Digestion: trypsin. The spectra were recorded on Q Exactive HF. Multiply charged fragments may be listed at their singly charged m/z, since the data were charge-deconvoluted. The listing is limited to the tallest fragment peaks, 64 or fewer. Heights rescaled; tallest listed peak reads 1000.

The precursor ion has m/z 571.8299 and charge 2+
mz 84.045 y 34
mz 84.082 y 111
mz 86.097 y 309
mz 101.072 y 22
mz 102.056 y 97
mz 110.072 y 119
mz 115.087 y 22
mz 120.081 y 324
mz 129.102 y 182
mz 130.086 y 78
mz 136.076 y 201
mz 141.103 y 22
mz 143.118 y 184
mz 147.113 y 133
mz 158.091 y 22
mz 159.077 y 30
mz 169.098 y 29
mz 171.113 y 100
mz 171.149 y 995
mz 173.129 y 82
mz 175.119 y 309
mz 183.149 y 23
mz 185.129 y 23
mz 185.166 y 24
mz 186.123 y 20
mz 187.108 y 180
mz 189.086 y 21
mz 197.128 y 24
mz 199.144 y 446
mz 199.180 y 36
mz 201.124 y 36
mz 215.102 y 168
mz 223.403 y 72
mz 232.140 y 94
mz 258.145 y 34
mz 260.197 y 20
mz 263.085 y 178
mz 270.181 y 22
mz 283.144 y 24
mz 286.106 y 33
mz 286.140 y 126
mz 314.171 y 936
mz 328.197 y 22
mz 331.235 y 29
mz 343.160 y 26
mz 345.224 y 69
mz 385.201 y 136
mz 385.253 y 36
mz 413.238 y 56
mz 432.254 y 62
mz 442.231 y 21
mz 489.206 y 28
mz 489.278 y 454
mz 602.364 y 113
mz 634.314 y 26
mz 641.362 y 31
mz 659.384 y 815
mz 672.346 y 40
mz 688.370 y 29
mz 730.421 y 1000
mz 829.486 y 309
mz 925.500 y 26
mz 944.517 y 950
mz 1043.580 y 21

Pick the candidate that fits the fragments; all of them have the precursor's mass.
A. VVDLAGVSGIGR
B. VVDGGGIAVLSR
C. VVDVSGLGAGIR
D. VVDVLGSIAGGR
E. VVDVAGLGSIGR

E
The matched b and y ions number 9 for A, 6 for B, 9 for C, 9 for D and 14 for E.

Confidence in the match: firm
Assignments: y(1) 175.119, y(2) 232.140, y(3) 345.224, y(4) 432.254, y(5) 489.278, y(6) 602.364, y(7) 659.384, y(8) 730.421, y(9) 829.486, y(10) 944.517, y(11) 1043.580, b(2) 199.144, b(3) 314.171, b(4) 413.238, y(1)-NH3 158.091, y(3)-NH3 328.197, a(2) 171.149, int(VA-CO) 143.118, int(VA) 171.113, int(SI-CO) 173.129, int(VD-CO) 187.108, int(SI) 201.124, int(VD) 215.102, int(LGS) 258.145, int(DVA) 286.140, int(DVAG) 343.160, immonium L/I 86.097